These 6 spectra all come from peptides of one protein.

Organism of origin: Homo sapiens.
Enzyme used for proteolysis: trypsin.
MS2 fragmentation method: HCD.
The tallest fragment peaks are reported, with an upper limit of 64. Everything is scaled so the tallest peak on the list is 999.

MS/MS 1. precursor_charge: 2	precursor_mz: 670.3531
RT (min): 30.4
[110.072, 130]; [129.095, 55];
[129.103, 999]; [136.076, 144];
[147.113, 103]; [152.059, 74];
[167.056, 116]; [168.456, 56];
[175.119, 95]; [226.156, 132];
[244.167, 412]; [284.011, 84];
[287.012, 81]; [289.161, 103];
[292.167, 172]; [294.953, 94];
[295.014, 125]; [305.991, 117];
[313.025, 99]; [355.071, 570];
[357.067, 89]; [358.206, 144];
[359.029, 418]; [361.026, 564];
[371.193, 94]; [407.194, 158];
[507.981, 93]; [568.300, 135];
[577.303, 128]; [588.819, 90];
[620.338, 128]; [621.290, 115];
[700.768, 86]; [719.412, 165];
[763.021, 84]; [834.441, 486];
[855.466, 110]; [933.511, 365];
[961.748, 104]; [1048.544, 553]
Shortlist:
  YKDVN[+0.9840]VYVNPK	almost certain
Peak labels: 129.10 y1-H2O; 136.08 imm(Y); 147.11 y1; 226.16 y2-H2O; 244.17 y2; 292.17 b2; 358.21 y3; 407.19 b3; 588.82 y10++; 620.34 y5; 621.29 b5; 719.41 y6; 834.44 y7; 933.51 y8; 1048.54 y9

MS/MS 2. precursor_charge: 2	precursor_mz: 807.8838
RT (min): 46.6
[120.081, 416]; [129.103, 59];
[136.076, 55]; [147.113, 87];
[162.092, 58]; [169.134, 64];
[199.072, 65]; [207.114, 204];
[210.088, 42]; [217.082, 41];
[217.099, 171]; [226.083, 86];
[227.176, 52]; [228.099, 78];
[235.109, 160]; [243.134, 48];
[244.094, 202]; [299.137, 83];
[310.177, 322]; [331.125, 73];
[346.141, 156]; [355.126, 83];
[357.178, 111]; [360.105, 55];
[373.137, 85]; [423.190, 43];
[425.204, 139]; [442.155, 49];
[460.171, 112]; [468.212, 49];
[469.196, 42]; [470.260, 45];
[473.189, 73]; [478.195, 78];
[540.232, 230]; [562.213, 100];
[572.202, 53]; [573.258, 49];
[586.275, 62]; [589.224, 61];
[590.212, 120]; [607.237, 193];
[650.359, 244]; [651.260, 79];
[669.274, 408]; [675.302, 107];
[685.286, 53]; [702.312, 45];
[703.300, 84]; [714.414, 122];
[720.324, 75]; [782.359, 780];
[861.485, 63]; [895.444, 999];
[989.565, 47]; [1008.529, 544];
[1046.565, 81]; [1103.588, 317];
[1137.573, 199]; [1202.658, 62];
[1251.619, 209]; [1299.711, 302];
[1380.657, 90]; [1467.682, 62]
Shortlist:
  FSENEIIIEDDYK	almost certain
Peak labels: 120.08 imm(F); 129.10 y1-H2O; 136.08 imm(Y); 147.11 y1; 199.07 internal SE-H2O; 207.11 a2; 217.08 internal SE; 217.10 b2-H2O; 226.08 internal EN-H2O; 227.18 internal II; 235.11 b2; 243.13 internal EI; 244.09 internal EN; 310.18 y2; 331.13 internal SEN; 346.14 b3-H2O; 355.13 internal ENE-H2O; 357.18 internal NEI; 360.11 internal EDD; 373.14 internal ENE; 425.20 y3; 460.17 internal SENE; 470.26 internal NEII; 473.19 internal IEDD; 478.20 b4; 540.23 y4; 589.22 b5-H2O; 590.21 b5-NH3; 607.24 b5; 651.26 y5-H2O; 669.27 y5; 702.31 b6-H2O; 703.30 b6-NH3; 720.32 b6; 782.36 y6; 895.44 y7; 1008.53 y8; 1137.57 y9; 1251.62 y10; 1380.66 y11; 1467.68 y12

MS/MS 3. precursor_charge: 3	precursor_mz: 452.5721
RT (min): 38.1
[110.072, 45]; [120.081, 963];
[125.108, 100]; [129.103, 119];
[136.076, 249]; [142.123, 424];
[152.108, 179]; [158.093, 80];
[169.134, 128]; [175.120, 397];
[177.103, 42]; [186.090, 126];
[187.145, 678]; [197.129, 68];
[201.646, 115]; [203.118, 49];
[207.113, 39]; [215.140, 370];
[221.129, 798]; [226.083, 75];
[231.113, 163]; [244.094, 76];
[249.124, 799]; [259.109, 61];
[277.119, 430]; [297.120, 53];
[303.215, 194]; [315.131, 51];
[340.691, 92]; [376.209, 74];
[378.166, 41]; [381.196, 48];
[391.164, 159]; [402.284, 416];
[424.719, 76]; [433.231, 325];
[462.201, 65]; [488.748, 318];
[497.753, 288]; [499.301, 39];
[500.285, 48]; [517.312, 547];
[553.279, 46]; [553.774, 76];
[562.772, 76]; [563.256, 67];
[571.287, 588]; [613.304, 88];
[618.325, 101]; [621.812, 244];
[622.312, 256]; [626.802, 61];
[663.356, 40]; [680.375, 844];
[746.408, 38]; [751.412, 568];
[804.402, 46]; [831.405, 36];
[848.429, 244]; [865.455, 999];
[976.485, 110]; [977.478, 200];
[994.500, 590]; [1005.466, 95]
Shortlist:
  LTFENAYDVKR	almost certain
Peak labels: 120.08 imm(F); 136.08 imm(Y); 158.09 y1-NH3; 175.12 y1; 187.15 a2; 197.13 b2-H2O; 201.65 y3++; 215.14 b2; 221.13 internal TF-CO; 226.08 internal EN-H2O; 231.11 internal TF-H2O; 244.09 internal EN; 249.12 internal TF; 259.11 internal FE-H2O; 277.12 internal FE; 297.12 internal ENA-H2O; 303.22 y2; 315.13 internal ENA; 340.69 y5++; 376.21 y6++; 378.17 internal TFE; 381.20 y9+++; 391.16 internal FEN; 402.28 y3; 424.72 y7-NH3++; 433.23 y7++; 462.20 internal FENA; 488.75 y8-H2O++; 497.75 y8++; 499.30 y4-H2O; 500.29 y4-NH3; 517.31 y4; 562.77 y9-NH3++; 571.29 y9++; 613.30 y10-NH3++; 621.81 y10++; 622.31 y10++ M+1; 680.38 y5; 751.41 y6; 848.43 y7-NH3; 865.46 y7; 976.49 y8-H2O; 977.48 y8-NH3; 994.50 y8

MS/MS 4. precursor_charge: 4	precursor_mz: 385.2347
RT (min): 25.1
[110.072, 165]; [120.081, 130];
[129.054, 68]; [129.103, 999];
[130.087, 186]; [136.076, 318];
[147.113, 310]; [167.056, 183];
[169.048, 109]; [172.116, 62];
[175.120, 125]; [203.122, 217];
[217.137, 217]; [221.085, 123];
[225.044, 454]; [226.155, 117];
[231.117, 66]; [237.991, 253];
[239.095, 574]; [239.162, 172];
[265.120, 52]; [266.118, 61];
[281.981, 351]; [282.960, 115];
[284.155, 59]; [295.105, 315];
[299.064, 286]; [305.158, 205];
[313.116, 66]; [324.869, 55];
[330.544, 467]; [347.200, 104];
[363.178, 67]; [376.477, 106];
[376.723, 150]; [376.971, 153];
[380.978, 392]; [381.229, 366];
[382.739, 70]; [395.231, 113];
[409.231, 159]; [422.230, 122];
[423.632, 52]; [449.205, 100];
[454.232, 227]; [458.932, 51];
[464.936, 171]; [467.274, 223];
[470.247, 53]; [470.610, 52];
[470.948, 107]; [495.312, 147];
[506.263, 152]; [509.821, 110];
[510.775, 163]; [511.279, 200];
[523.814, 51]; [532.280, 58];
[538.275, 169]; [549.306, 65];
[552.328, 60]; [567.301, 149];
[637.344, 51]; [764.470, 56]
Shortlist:
  KKYEPKLKQFTK	almost certain
Peak labels: 120.08 imm(F); 129.10 b2++; 130.09 y1-NH3; 136.08 imm(Y); 147.11 y1; 330.54 y8+++; 380.98 precursor-NH3++++; 381.23 precursor-NH3++++ M+1; 382.74 y6++; 395.23 y3; 470.61 y11+++; 495.31 y8++; 506.26 y4-NH3; 532.28 b4-NH3; 549.31 b4; 764.47 y6

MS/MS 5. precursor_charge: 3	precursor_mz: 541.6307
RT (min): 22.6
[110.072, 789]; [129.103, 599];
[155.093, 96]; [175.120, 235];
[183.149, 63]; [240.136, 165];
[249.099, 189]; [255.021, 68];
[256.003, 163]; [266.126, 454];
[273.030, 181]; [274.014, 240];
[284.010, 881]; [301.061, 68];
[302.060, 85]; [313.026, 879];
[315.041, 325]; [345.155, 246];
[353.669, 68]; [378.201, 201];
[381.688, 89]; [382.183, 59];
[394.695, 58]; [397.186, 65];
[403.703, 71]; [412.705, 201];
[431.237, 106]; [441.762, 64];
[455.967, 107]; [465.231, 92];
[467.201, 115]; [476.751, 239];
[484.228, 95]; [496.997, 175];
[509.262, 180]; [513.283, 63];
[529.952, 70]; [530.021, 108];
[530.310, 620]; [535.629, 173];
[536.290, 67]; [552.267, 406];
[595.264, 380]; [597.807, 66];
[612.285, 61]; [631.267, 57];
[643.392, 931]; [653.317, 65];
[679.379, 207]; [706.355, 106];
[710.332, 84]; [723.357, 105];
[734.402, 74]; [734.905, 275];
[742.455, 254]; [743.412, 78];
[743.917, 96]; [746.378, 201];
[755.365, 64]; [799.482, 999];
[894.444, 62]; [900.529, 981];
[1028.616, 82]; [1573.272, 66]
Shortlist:
  HQSNQKTGVIVQQR	almost certain
Peak labels: 110.07 imm(H); 175.12 y1; 249.10 b2-NH3; 266.13 b2; 353.67 b6-NH3++; 403.70 b7-H2O++; 412.71 b7++; 431.24 y3; 441.76 y8-H2O++; 467.20 b4; 513.28 y4-NH3; 530.31 y4; 535.63 precursor-H2O+++; 595.26 b5; 643.39 y5; 679.38 y12++; 723.36 b6; 734.40 y13-H2O++; 734.91 y13-NH3++; 742.46 y6; 743.41 y13++; 743.92 y13++ M+1; 799.48 y7; 900.53 y8; 1028.62 y9

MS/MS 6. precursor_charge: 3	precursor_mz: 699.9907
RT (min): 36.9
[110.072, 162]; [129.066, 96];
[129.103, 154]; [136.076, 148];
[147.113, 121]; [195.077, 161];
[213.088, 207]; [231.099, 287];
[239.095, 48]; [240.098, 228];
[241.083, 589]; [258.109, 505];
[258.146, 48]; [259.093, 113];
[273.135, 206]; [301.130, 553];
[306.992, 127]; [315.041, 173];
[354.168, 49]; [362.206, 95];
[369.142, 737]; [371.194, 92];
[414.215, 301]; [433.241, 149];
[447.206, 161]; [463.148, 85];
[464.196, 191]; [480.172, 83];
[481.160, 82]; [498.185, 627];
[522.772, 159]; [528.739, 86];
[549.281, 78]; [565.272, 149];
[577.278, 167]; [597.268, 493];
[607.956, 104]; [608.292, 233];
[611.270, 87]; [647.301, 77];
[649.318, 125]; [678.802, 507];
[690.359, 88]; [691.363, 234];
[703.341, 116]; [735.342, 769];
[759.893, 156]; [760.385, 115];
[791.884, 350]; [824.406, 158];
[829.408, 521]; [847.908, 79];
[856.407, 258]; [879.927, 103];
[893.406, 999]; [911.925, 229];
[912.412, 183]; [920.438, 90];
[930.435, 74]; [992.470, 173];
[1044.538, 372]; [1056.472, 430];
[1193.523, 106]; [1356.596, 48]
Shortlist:
  EEQEILYHYPM[+15.9949]SEASQK	almost certain
Peak labels: 110.07 imm(H); 129.10 y1-H2O; 136.08 imm(Y); 147.11 y1; 231.10 a2; 240.10 internal EQ-H2O; 241.08 b2-H2O; 258.11 internal EQ; 258.15 y2-NH3; 259.09 b2; 273.14 y5-NH3++; 301.13 internal YH; 362.21 y3; 369.14 b3-H2O; 371.19 internal QEI; 414.22 internal LYH; 433.24 y4; 447.21 y8++; 464.20 internal YHY; 498.19 b4-H2O; 528.74 y9++; 565.27 y10-CH4SO++; 577.28 internal LYHY; 597.27 y10++; 611.27 b5-H2O; 649.32 y6; 678.80 y11++; 703.34 y12-CH4SO++; 735.34 y12++; 791.88 y13++; 824.41 y14-CH4SO++; 829.41 y8-CH4SO; 856.41 y14++; 893.41 y8; 911.93 y15-NH3++; 920.44 y15++; 992.47 y9-CH4SO; 1056.47 y9; 1193.52 y10; 1356.60 y11

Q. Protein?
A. Protein inturned (INTU, Q9ULD6).

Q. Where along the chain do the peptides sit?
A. FSENEIIIEDDYK (90-102), KKYEPKLKQFTK (105-116), HQSNQKTGVIVQQR (144-157), YKDVNVYVNPK (158-168), LTFENAYDVKR (259-269), EEQEILYHYPMSEASQK (323-339).

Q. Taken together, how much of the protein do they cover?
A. 8% (78 of 942 residues).